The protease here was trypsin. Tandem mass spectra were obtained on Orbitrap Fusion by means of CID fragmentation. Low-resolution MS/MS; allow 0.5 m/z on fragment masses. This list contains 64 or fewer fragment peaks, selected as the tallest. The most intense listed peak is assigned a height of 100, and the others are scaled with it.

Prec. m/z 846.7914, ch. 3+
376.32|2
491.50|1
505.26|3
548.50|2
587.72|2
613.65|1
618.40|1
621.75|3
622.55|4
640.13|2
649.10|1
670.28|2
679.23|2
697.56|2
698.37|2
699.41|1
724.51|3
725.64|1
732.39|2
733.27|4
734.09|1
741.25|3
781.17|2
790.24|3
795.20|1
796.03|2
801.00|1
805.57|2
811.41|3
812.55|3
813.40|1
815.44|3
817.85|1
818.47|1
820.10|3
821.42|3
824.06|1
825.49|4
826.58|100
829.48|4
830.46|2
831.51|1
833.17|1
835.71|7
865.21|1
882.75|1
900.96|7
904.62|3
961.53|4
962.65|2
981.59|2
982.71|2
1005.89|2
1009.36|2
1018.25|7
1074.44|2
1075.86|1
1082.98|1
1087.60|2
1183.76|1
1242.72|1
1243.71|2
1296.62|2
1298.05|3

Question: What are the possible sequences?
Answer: {"(tmt)-FSAYIK(ac)NSNPALNDNLEK(tmt)": "99%"}

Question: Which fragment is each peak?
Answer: y1 (376.32) | y2 (505.26) | y9++ (621.75) | y4 (732.39) | b5 (811.41) | y5-H2O (829.48) | y5-H2O isotope (830.46) | y6 (961.53) | y6 isotope (962.65) | b6 (981.59) | b6 isotope (982.71) | b9 (1296.62)

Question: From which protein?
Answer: Chloride intracellular channel protein 1 (CLIC1, O00299), residues 114 to 131.

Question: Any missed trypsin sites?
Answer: Missed sites: 0.